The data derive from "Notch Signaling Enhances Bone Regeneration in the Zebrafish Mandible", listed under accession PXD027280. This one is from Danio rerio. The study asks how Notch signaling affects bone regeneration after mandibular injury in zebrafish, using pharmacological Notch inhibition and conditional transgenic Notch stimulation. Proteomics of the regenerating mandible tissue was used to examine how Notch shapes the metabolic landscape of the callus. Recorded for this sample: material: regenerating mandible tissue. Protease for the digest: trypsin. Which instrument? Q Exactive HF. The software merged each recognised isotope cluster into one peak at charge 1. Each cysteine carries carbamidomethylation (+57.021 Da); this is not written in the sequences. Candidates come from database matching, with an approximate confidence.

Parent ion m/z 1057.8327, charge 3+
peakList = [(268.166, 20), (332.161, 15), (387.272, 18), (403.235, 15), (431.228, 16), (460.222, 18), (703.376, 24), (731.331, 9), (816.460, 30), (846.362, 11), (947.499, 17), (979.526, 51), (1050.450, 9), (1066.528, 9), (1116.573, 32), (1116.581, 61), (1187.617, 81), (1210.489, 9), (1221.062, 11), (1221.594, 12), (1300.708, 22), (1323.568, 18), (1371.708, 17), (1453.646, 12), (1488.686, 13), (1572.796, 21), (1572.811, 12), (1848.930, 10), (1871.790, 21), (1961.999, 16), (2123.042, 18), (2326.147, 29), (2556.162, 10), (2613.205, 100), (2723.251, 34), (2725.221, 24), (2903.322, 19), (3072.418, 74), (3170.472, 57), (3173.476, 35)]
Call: VPAYQGDDGFCLFESNAIAHYLSNDVLR
Confidence: confident, 99%
Modifications: only the fixed ones | Elemental formula: C141H207N37O45S | Calculated monoisotopic mass: 3170.4767 Da | Bonds covered: 18 of 27 | Protein match: Elongation factor 1-gamma (eef1g, Q6PE25) | Residues: 58-85 | Taxon: Danio rerio
Peak annotations: 387.27 y3, 703.38 y6, 816.46 y7, 979.53 y8, 1116.58 y9, 1187.62 y10, 1300.71 y11, 1572.81 y14, 1848.93 y16, 1962.00 y17, 2326.15 y20, 2613.21 y23, 3072.42 y27, 268.17 b3, 431.23 b4, 731.33 b7, 846.36 b8, 1050.45 b10, 1210.49 b11, 1323.57 b12, 1871.79 b17, 2556.16 b23, 2723.25 y24-H2O, 403.24 a4, 332.16 int PAY, 460.22 int PAYQ